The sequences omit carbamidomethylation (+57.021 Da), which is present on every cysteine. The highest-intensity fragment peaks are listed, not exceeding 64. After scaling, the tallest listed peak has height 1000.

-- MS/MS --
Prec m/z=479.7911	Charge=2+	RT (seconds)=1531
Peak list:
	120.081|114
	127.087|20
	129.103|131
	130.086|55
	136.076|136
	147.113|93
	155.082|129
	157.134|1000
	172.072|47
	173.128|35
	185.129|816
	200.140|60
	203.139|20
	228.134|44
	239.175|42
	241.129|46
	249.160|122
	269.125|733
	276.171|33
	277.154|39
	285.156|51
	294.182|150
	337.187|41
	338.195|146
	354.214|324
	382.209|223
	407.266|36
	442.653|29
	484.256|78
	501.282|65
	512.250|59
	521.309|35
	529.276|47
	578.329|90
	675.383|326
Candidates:
#1 ALVPGNIFK | 99%
PTMs: none; Mass error: +3.0 ppm; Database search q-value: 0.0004; Protein: Titin (Ttn, A2ASS6); Protein positions: 23100-23108; Measured neutral mass: 957.568 Da
Annotated peaks: y1 at 147.113, y2 at 294.182, y3 at 407.266, y4 at 521.309, y5 at 578.329, y6 at 675.383, y6 2+ at 338.195, b2 at 185.129, y1-H2O at 129.103, y1-NH3 at 130.086, y2-H2O at 276.171, y2-NH3 at 277.154, a2 at 157.134, PG-CO internal at 127.087, PG internal at 155.082, GN internal at 172.072, NI-CO internal at 200.140, NI internal at 228.134, PGN internal at 269.125, GNI internal at 285.156, PGNI internal at 382.209, PGNIF internal at 529.276, immonium F at 120.081

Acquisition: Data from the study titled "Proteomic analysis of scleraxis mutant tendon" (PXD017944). Taxon: Mus musculus. Cleaved with trypsin. The instrument in this experiment was Q Exactive.